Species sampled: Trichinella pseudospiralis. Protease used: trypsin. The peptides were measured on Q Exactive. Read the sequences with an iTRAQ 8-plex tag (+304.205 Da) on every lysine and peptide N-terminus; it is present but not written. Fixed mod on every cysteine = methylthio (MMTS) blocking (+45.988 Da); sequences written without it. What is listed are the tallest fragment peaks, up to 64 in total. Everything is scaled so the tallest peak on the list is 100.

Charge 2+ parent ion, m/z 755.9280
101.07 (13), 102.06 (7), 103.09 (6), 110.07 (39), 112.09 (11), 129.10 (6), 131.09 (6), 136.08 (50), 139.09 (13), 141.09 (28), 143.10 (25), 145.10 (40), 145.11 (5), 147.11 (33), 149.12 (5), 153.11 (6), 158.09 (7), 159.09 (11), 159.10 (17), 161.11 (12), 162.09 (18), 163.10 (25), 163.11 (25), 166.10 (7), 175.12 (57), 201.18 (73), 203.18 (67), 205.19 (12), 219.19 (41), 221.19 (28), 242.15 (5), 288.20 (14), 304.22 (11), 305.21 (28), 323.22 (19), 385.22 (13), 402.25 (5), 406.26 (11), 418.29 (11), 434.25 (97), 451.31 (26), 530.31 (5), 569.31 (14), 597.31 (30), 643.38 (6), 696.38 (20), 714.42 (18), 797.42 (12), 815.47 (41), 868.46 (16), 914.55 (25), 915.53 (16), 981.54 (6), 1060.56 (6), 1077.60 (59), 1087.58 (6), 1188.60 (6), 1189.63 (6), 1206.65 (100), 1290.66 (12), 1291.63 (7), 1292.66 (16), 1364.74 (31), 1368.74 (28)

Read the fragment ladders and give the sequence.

The precursor is at m/z 755.9280, its charge is 2+, and its neutral mass is 1509.841 Da.

y ladder from the C-terminus, baseline water + proton = 19.018:
y1 175.12: +156.10 = R
y2 288.20: +113.08 = L/I
y3 402.25: +114.05 = N
y4 530.31: +128.06 = Q
y5 643.38: +113.07 = L/I
y6 714.42: +71.04 = A
y7 815.47: +101.05 = T
y8 914.55: +99.08 = V
y9 1077.60: +163.05 = Y
Step from the final y ion to the whole peptide (MH+): 433.25 = E with the terminal +304.21

The b ions, taken from the N-terminus, build up from a proton (1.007):
b1 434.25: +433.24 = E with the terminal +304.21
b2 597.31: +163.06 = Y
b3 696.38: +99.07 = V
b4 797.42: +101.04 = T
b5 868.46: +71.04 = A
b6 981.54: +113.08 = L/I

Matched peptide: EYVTALQNLR. Calculated mass: 1509.846 Da. The mass differences alone cannot distinguish L from I.

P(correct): 99%
What each peak is: 175.12 (y1) | 288.20 (y2) | 402.25 (y3) | 530.31 (y4) | 643.38 (y5) | 714.42 (y6) | 815.47 (y7) | 914.55 (y8) | 1077.60 (y9) | 434.25 (b1) | 597.31 (b2) | 696.38 (b3) | 797.42 (b4) | 868.46 (b5) | 981.54 (b6) | 158.09 (y1-NH3) | 385.22 (y3-NH3) | 1060.56 (y9-NH3) | 1206.65 (b8-NH3) | 406.26 (a1) | 569.31 (a2) | 242.15 (int(LQ)) | 101.07 (immonium Q) | 102.06 (immonium E) | 112.09 (immonium R-NH3) | 136.08 (immonium Y)